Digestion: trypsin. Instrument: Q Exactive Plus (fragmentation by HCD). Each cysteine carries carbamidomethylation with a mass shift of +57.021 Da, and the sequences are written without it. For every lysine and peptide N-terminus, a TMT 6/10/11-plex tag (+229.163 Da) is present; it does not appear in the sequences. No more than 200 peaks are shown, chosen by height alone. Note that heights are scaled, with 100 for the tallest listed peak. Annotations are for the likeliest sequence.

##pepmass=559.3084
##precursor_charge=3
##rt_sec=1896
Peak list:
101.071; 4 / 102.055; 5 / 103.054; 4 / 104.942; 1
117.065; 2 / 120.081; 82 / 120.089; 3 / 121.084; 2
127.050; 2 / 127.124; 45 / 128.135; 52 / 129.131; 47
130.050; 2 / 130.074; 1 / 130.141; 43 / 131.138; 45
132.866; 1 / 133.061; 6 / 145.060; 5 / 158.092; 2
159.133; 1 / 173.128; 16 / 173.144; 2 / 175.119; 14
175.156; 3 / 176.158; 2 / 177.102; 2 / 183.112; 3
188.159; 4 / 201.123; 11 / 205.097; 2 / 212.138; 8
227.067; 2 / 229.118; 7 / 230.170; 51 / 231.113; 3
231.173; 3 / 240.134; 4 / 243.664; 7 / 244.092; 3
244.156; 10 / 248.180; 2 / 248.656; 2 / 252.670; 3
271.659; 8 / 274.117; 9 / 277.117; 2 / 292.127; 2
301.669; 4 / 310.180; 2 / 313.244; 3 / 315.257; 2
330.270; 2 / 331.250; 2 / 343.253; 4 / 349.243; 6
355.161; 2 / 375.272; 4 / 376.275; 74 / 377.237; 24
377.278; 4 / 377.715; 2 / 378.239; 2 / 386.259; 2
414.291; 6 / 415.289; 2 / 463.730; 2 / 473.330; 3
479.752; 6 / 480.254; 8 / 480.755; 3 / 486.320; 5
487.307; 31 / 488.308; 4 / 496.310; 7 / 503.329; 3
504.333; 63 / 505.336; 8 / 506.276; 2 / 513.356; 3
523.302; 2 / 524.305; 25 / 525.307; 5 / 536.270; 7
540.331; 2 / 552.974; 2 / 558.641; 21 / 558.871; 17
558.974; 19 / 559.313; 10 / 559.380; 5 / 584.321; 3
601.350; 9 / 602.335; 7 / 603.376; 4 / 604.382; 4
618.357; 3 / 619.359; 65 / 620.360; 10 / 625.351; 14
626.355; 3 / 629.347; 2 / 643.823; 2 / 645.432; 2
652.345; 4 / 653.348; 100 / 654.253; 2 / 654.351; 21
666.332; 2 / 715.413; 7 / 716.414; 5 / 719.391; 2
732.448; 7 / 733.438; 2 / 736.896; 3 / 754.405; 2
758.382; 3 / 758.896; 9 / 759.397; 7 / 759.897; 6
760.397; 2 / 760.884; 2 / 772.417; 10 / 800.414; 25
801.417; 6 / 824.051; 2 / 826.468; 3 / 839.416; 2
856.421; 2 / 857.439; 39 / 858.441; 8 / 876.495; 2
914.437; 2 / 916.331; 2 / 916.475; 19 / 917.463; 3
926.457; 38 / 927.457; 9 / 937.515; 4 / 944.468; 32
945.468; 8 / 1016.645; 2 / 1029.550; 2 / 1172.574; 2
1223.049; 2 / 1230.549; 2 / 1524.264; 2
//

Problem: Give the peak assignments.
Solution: {"376.275": "y1", "504.333": "y2", "252.670": "y2²⁺", "619.359": "y3", "310.180": "y3²⁺", "732.448": "y4", "876.495": "y6", "377.237": "b1", "524.305": "b2", "653.348": "b3", "800.414": "b4", "857.439": "b5", "944.468": "b6", "1172.574": "b8", "486.320": "y2-H2O", "487.307": "y2-NH3", "244.156": "y2-NH3²⁺", "601.350": "y3-H2O", "602.335": "y3-NH3", "301.669": "y3-NH3²⁺", "715.413": "y4-NH3", "926.457": "b6-H2O", "349.243": "a1", "496.310": "a2", "625.351": "a3", "772.417": "a4", "916.475": "a6", "117.065": "GS-CO internal", "127.050": "GS-H2O internal", "145.060": "GS internal", "173.128": "SL-CO internal", "177.102": "FG-CO internal", "183.112": "SL-H2O internal", "201.123": "SL internal", "205.097": "FG internal", "229.118": "LD internal", "244.092": "DQ internal", "274.117": "FGS-H2O internal", "277.117": "FE internal", "292.127": "FGS internal", "101.071": "Q immonium", "102.055": "E immonium", "120.081": "F immonium", "230.170": "whole tag", "127.124": "reporter", "128.135": "reporter", "129.131": "reporter", "130.141": "reporter", "131.138": "reporter", "121.084": "F immonium isotope", "231.173": "whole tag isotope", "377.278": "y1 isotope", "378.239": "b1 isotope", "488.308": "y2-NH3 isotope", "505.336": "y2 isotope", "525.307": "b2 isotope", "620.360": "y3 isotope", "626.355": "a3 isotope", "654.351": "b3 isotope", "716.414": "y4-NH3 isotope", "801.417": "b4 isotope", "858.441": "b5 isotope", "927.457": "b6-H2O isotope", "945.468": "b6 isotope"}

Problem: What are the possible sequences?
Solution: FFEFGSLDQK
Reliability: almost certain, 99%
Other candidates: n/a